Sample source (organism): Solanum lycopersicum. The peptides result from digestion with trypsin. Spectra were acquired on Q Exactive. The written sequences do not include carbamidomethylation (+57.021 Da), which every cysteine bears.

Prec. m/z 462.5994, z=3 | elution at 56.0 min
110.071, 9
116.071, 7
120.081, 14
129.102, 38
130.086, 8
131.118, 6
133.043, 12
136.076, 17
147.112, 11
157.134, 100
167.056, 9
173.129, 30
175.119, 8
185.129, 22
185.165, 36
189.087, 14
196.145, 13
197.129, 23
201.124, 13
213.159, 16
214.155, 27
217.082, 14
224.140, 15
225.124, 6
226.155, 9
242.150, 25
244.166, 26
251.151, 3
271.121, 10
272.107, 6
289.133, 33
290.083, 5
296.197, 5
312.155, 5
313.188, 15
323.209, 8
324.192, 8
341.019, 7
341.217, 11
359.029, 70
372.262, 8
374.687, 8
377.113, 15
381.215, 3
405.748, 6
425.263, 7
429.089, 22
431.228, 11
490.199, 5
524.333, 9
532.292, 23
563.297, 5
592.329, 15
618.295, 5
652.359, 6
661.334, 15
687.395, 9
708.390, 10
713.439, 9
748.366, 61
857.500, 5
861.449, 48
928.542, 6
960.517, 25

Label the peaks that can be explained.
{"157.13": "a2", "748.37": "y6", "861.45": "y7", "129.10": "y1-H2O", "244.17": "y2", "960.52": "y8", "532.29": "y4", "185.13": "b2", "592.33": "y10-H2O^2", "661.33": "y5", "377.11": "SEC internal", "313.19": "b3", "133.04": "imm(C(cam))", "431.23": "y7^2", "341.22": "QLV internal", "147.11": "y1", "226.16": "y2-H2O", "372.26": "y3", "130.09": "y1-NH3", "374.69": "y6^2", "563.30": "b10-NH3^2", "490.20": "LSEC internal"}

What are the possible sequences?
ALQLVLSECKPK (99%)

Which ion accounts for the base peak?
It is a2 at m/z 157.134: the first 2 residues (AL), charge 1+, minus CO.